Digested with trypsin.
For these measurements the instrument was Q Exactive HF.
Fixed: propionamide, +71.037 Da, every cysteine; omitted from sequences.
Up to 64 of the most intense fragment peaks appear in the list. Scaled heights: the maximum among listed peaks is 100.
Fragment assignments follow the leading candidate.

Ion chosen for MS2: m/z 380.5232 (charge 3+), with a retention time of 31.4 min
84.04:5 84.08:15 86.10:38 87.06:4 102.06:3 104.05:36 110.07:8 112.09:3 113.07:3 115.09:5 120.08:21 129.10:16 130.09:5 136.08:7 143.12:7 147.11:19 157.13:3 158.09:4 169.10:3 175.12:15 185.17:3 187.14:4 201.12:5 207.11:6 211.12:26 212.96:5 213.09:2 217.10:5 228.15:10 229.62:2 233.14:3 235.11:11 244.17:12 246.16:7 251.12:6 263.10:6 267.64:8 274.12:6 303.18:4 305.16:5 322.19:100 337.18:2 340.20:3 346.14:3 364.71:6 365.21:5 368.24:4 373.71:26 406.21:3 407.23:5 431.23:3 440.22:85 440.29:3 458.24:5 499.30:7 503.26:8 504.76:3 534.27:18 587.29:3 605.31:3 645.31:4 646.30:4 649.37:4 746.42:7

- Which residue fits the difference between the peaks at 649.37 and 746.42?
  The residue mass of proline (P) is 97.05, which matches the gap of 97.05.

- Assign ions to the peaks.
  147.11 (y1+ +K) | 244.17 (y2+ +P) | 407.23 (y3+ +Y) | 649.37 (y5+ +NK) | 746.42 (y6+ +P) | 373.71 (y6++) | 431.23 (y7++ +D) | 504.76 (y8++ +F) | 129.10 (y1-H2O+) | 130.09 (y1-NH3+) | 251.12 (a2+) | 340.20 (int. PNK) | 406.21 (int. NKY) | 503.26 (int. PNKY) | 84.08 (K-NH3 immonium) | 87.06 (N immonium) | 104.05 (M immonium) | 120.08 (F immonium) | 136.08 (Y immonium)

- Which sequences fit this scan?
  MFDPNKYPK (confidence 99%)

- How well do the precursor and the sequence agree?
  The error is -0.3 ppm relative to the theoretical m/z of 380.5233.